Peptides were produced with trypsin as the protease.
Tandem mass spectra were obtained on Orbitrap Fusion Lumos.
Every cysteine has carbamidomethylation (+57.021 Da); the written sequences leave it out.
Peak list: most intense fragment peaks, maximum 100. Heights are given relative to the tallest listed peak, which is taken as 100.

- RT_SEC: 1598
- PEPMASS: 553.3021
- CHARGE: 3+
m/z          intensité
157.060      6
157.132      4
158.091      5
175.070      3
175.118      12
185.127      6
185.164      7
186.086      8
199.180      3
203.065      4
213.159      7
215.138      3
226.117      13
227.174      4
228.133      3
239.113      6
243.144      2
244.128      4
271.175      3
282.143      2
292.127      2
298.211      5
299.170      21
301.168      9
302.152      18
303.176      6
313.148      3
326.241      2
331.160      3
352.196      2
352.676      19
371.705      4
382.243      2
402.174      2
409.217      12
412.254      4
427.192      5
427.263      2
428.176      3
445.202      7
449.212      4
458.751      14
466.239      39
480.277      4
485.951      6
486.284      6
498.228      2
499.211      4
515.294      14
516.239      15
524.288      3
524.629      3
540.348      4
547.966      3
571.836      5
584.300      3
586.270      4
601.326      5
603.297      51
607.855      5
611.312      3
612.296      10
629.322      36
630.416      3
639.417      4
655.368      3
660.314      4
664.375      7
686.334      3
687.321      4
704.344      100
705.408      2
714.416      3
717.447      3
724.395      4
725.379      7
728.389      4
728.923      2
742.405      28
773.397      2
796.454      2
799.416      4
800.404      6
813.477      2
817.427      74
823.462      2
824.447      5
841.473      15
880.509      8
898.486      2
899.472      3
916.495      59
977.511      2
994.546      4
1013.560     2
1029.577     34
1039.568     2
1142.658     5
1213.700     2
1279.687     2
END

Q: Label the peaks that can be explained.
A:
mz,ion
175.118,y1 +R
303.176,y2 +Q
466.239,y3 +Y
603.297,y4 +H
302.152,y4++
704.344,y5 +T
352.676,y5++
817.427,y6 +I
409.217,y6++
916.495,y7 +V
458.751,y7++
1029.577,y8 +I
515.294,y8++
1142.658,y9 +I
571.836,y9++
1213.700,y10 +A
664.375,y11++ +N
485.951,y12+++ +K
203.065,b2 +SD
331.160,b3 +K
445.202,b4 +N
516.239,b5 +A
629.322,b6 +I
742.405,b7 +I
371.705,b7++
841.473,b8 +V
158.091,y1-NH3
449.212,y3-NH3
586.270,y4-NH3
686.334,y5-H2O
687.321,y5-NH3
799.416,y6-H2O
800.404,y6-NH3
898.486,y7-H2O
899.472,y7-NH3
655.368,y11-H2O++
313.148,b3-H2O
427.192,b4-H2O
428.176,b4-NH3
498.228,b5-H2O
499.211,b5-NH3
611.312,b6-H2O
612.296,b6-NH3
724.395,b7-H2O
725.379,b7-NH3
823.462,b8-H2O
824.447,b8-NH3
175.070,a2
601.326,a6
714.416,a7
813.477,a8
157.132,AI-CO internal
185.127,AI internal
185.164,IV-CO internal
186.086,NA internal
199.180,II-CO internal
213.159,IV internal
215.138,IT internal
227.174,II internal
239.113,TH internal
243.144,KN internal
244.128,DK internal
292.127,YQ internal
298.211,AII internal
299.170,NAI internal
326.241,IIV internal
352.196,ITH internal
402.174,THY internal
412.254,NAII internal
427.263,KNAI internal
486.284,y12+++ isotope

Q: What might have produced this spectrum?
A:
#1 SDKNAIIVITHYQR - very strong, 99%